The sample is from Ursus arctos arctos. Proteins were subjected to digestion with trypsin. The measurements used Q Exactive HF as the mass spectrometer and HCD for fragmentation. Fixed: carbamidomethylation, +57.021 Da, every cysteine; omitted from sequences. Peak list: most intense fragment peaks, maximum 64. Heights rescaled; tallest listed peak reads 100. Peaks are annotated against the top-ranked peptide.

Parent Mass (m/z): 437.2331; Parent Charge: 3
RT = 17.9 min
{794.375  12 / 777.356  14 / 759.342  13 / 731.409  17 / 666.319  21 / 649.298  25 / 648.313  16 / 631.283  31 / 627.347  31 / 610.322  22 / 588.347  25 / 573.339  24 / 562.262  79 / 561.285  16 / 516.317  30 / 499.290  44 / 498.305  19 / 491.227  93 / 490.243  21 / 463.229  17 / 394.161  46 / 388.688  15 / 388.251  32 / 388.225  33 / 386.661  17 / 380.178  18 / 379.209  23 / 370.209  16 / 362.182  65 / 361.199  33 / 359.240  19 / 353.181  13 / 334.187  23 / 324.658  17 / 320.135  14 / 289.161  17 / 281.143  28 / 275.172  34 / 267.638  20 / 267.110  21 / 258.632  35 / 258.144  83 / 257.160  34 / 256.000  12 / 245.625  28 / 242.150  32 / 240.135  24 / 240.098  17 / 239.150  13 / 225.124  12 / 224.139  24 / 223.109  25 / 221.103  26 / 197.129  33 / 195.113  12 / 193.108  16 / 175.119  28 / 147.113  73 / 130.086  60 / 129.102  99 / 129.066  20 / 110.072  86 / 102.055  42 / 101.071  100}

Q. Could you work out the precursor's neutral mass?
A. Multiplying (m/z − 1.00728) by 3 gives a neutral mass of 1308.677 Da.

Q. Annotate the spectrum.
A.
y1: 147.113
y2: 275.172
y3: 388.251
y4: 516.317
y6: 731.409
b2: 242.150
b3: 379.209
b6: 666.319
b7: 794.375
y1-H2O: 129.102
y1-NH3: 130.086
y2-H2O: 257.160
y2-NH3: 258.144
y4-H2O: 498.305
y4-NH3: 499.290
y5-NH3: 627.347
b2-H2O: 224.139
b2-NH3: 225.124
b3-H2O: 361.199
b3-NH3: 362.182
b4-H2O: 490.243
b4-NH3: 491.227
b4-H2O++: 245.625
b5-H2O: 561.285
b5-NH3: 562.262
b5-H2O++: 281.143
b6-H2O: 648.313
b6-NH3: 649.298
b6-H2O++: 324.658
b7-NH3: 777.356
b7-H2O++: 388.688
a1: 101.071
int. HE: 267.110
int. QQL: 370.209
E immonium: 102.055
H immonium: 110.072

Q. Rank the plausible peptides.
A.
1. QLHEASQQLQK: 0.99